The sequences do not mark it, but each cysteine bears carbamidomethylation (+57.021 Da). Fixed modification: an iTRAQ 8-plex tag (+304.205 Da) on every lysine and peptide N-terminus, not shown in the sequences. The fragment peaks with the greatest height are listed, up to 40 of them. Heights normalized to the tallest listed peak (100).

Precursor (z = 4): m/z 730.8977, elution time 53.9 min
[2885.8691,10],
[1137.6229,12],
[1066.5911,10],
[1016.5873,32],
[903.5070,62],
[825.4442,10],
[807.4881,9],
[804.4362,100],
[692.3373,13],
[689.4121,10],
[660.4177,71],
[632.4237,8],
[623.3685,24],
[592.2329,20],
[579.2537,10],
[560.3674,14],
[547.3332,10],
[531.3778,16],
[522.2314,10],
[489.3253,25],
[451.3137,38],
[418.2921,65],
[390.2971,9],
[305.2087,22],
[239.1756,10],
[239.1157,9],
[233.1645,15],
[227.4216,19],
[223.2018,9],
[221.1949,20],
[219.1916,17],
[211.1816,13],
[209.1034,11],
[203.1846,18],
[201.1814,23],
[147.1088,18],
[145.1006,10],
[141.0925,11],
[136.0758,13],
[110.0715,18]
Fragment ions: {"y1 +K": 451.3137, "y3 +GD": 623.3685, "y5 +AM": 825.4442, "y7 +IQ": 1066.5911, "y8 +A": 1137.6229, "b1 +L": 418.2921, "b2 +A": 489.3253, "b3 +A": 560.3674, "b4 +E": 689.4121, "b5 +D": 804.4362, "b6 +V": 903.5070, "b7 +I": 1016.5873, "a1": 390.2971, "int(HA)": 209.1034, "int(PDTHA)": 522.2314, "H immonium": 110.0715, "whole tag": 305.2087}
Possible peptides:
* LAAEDVIFIGPDTHAIQAMGDK 0.99
Modifications: only the fixed ones; Formula: C116[13C]14H210N32[15N]2O39S; Error: -0.3 ppm; Intensity explained: 56%; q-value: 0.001

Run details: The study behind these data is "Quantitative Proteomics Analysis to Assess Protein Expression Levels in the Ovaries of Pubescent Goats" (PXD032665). The sample originates from Capra hircus. The sample: strain: Anhui white goat; material: ovary; itraq mix: prepubertal and pubertal ovaries. For digestion, trypsin was used. Instrument for these spectra: Q Exactive HF.